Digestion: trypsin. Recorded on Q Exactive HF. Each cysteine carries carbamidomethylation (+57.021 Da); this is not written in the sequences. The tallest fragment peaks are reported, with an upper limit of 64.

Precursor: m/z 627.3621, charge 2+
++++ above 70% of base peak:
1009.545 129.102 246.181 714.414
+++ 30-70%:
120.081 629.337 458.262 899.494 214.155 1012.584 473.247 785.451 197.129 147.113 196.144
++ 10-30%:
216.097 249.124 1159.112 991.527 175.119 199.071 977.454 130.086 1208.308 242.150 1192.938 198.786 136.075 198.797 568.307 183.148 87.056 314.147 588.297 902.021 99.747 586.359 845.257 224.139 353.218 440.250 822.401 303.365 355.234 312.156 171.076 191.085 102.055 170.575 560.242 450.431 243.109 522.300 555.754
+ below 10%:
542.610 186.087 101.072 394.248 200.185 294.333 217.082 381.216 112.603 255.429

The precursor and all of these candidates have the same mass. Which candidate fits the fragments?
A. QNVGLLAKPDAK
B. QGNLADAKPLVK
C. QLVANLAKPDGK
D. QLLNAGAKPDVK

D fits best. Matches (b and y ions) = 2 for A, 3 for B, 3 for C and 10 for D.

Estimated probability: 99%
Ions assigned: 147.11 (y1), 246.18 (y2), 458.26 (y4), 586.36 (y5), 714.41 (y7), 785.45 (y8), 899.49 (y9), 1012.58 (y10), 242.15 (b2), 355.23 (b3), 129.10 (y1-H2O), 130.09 (y1-NH3), 440.25 (y4-H2O), 224.14 (b2-H2O), 522.30 (b5-H2O), 991.53 (b10-NH3), 101.07 (a1), 214.16 (a2), 243.11 (int. NAG), 312.16 (int. PDV), 314.15 (int. NAGA), 87.06 (immonium N)